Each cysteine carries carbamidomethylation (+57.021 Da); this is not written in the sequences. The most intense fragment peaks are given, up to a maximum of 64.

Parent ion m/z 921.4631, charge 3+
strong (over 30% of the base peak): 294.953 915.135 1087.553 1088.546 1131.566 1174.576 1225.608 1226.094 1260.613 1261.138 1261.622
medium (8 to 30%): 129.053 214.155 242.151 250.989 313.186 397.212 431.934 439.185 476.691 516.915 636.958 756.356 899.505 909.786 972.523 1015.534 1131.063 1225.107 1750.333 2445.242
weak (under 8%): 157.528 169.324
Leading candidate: QLATSSGSSSSSNSRPQLSPTEINAVR isolated at M+1 (0.90)
Modifications: none; Elemental formula: C111H189N37O45; Cleavages seen: 7 of 26; Order not shown by the fragments: Q1-L2, G7-S8, S9-S19, P20-R27
Interpreted peaks: 214.16 a_2, 242.15 b_2, 313.19 b_3, 397.21 b_4-NH3, 899.51 y_8, 915.14 parent-H2O^3+, 1015.53 y_19^2+, 1087.55 y_21^2+, 1131.06 y_22^2+, 1131.57 y_22^2+ M+1, 1174.58 y_23^2+, 1225.11 y_24^2+, 1225.61 y_24^2+ M+1, 1260.61 y_25^2+

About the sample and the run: In terms of species, the sample is from Homo sapiens. Protease for the digest: trypsin. Spectra were acquired by HCD fragmentation.